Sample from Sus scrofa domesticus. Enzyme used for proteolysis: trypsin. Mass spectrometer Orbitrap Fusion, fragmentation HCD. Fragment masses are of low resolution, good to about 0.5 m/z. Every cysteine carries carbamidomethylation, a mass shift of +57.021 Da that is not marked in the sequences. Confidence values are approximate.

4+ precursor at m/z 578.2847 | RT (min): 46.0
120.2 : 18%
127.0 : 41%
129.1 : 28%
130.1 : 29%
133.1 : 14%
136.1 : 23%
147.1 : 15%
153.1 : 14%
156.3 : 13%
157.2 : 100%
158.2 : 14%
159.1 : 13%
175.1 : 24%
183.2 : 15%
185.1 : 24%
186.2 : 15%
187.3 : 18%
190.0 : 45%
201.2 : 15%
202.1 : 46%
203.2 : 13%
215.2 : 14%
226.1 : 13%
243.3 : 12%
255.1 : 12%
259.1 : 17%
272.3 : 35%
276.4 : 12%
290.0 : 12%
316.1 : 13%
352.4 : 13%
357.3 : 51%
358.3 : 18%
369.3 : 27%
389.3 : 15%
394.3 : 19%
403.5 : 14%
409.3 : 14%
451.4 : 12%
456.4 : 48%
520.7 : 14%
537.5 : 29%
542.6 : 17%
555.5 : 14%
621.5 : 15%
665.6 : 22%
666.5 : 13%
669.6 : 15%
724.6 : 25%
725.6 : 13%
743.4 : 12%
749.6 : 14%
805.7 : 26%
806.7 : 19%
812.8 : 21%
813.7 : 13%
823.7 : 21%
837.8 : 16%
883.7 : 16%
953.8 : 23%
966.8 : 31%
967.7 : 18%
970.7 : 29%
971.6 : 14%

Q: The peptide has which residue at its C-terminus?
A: Arginine (R)

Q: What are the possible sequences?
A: AIEEGVSHMWTVSAFQQHPR
Certainty: high
Alternatives: none in contention

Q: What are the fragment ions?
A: a2 or y1-18 (157.2); y2 (272.3); y4 (537.5); y8 (970.7); y1 (175.1); y5 (665.6); b15^2+ or b8 (823.7); y6 (812.8); immonium F (120.2); y7 (883.7); b11^2+ (621.5); y8 iso1 (971.6); y3 (409.3); y6 iso1 (813.7)

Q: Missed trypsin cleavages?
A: No.

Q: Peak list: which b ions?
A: b11.

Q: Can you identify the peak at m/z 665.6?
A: What appears at m/z 665.6 is y5, namely the last 5 residues (QQHPR), charge 1+.

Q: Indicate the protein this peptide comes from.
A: Glucosamine-6-phosphate isomerase (GNPDA1, A0A8D1P903), residues 235 to 254; number of other genes with the same peptide: 2.